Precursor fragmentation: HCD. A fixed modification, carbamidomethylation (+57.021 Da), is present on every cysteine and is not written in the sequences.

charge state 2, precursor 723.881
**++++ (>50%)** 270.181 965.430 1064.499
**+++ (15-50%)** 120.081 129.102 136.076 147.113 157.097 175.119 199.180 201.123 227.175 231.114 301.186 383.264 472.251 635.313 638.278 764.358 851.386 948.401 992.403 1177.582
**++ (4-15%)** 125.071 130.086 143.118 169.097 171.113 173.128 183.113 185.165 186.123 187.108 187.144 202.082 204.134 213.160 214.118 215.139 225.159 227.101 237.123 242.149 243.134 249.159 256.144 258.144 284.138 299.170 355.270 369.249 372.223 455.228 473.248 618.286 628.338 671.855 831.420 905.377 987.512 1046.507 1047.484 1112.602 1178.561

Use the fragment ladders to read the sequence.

The neutral mass is 1445.747 Da for the 2+ precursor at m/z 723.881.

The y ions, taken from the C-terminus, build up from water plus a proton (19.018):
y1 175.119: +156.101 = R
y? 472.251: +297.132 = a gap (residues unknown)
y? 635.313: +163.062 = Y
y? 764.358: +129.045 = E
y? 851.386: +87.028 = S
y? 965.430: +114.044 = N
y? 1064.499: +99.069 = V
y? 1177.582: +113.083 = L/I
Intact peptide (MH+) less the final y ion: 269.17 = a gap that may be L/I + R (this step gives no order)

b ions read from the N-terminal end; the starting point is a proton (1.007):
b? 157.097: +156.090 = a gap that may be R, or G + V (this step gives no order)
b? 270.181: +113.084 = L/I
b? 383.264: +113.083 = L/I

Combined: <gap 156.090>LLVNSEY<gap 297.132>R. These steps give only the mass of each gap. I and L are not distinguished.

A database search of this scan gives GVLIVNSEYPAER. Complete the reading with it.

The gap of 156.090 is GV, calculated 156.090.
The gap of 297.132 is PAE, calculated 297.132.
The peptide's calculated mass is 1445.751 Da.

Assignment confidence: 99%
Peak annotations: y1 +R = 175.12; y4 +PAE = 472.25; y5 +Y = 635.31; y6 +E = 764.36; y7 +S = 851.39; y8 +N = 965.43; y9 +V = 1064.50; y10 +I = 1177.58; b2 +GV = 157.10; b3 +L = 270.18; b4 +I = 383.26; y4-NH3 = 455.23; y5-NH3 = 618.29; y8-NH3 = 948.40; a2 = 129.10; a4 = 355.27; PA internal = 169.10; VL-CO internal = 185.17; VN-CO internal = 186.12; LI-CO internal = 199.18; NS internal = 202.08; VL internal = 213.16; VN internal = 214.12; LI internal = 227.18; Y immonium = 136.08